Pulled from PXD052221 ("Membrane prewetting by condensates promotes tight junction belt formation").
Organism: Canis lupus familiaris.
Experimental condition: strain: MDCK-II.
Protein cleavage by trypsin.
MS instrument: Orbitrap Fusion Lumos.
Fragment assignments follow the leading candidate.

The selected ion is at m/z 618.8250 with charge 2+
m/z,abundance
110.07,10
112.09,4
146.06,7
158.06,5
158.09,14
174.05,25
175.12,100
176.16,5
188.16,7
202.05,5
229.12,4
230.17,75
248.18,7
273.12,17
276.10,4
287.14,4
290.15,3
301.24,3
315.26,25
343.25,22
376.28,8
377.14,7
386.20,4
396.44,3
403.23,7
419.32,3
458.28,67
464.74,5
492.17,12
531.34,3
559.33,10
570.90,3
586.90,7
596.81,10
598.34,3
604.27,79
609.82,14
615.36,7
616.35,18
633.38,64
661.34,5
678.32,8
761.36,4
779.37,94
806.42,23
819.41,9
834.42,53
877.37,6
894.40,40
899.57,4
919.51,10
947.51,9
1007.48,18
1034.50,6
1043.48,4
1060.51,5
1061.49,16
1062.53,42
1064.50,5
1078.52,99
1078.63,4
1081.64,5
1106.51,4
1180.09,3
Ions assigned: imm(R-NH3) 112.09 | y1-NH3 158.09 | y1 175.12 | LD internal 229.12 | cleaved tag 230.17 | y2-NH3 273.12 | GW(+31.99) internal 276.10 | y2 290.15 | a1 315.26 | b1 343.25 | TGW(+31.99) internal 377.14 | y3-NH3 386.20 | y3 403.23 | b2 458.28 | DTGW(+31.99) internal 492.17 | a3 531.34 | b3 559.33 | b4-H2O 598.34 | y4-NH3 604.27 | p-H2O^2 609.82 | b4 616.35 | y5 678.32 | y6-H2O 761.36 | y6 779.37 | a5 806.42 | b5 834.42 | y7-NH3 877.37 | y7 894.40 | a6 919.51 | b6 947.51 | b7 1062.53
Top candidate: (+229.16)-IDTGW(+31.99)LDR
Chance of being right: 0.90
Elemental formula: C51[13C]4H86N13[15N]O18
Monoisotopic mass: 1235.6349 Da
Error: +0.4 ppm
Bond coverage: 7 of 7
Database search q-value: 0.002
Protein match: Acetyl-CoA carboxylase 1 (ACACA, A0A8C0RX08)
Protein's organism: Canis lupus
Measured neutral mass: 1235.635 Da
Order not fixed by the main ion series: none